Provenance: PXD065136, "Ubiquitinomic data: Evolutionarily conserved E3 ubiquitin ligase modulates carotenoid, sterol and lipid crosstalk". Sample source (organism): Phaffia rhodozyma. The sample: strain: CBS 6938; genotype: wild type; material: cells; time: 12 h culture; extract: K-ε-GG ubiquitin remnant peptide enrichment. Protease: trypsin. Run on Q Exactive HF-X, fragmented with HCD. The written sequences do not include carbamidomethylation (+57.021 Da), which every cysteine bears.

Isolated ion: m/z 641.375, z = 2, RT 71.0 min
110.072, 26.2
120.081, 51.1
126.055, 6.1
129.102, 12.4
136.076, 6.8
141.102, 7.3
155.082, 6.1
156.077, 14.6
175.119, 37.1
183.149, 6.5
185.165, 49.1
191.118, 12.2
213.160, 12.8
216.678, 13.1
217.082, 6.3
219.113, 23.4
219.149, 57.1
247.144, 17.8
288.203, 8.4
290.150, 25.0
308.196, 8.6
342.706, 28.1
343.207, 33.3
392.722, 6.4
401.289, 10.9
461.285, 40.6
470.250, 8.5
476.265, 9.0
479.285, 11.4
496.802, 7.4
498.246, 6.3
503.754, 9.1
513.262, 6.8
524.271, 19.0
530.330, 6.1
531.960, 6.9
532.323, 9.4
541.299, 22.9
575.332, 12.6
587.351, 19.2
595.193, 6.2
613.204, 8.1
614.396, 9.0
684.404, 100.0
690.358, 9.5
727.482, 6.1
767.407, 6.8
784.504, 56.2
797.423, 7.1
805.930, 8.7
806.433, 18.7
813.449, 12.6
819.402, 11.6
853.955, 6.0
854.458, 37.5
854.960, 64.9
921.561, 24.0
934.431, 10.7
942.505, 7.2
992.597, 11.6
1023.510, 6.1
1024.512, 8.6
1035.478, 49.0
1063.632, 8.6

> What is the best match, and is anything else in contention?
AFAAHGLLQVVR
How sure: secure, 99%
Also possible: n/a

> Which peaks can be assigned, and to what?
110.07,imm. H
120.08,imm. F
175.12,y1
191.12,a2
219.11,b2
290.15,b3
461.29,y8^2+
470.25,a5
496.80,y9^2+
498.25,b5
532.32,y10^2+
614.40,y5
727.48,y6
784.50,y7
921.56,y8
992.60,y9
1063.63,y10

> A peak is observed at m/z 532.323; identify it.
The ion y10^2+ accounts for m/z 532.323: the last 10 residues (AAHGLLQVVR), charge 2+.

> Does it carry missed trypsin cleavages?
No.

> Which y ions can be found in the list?
y1, y5, y6, y7, y8, y9 and y10.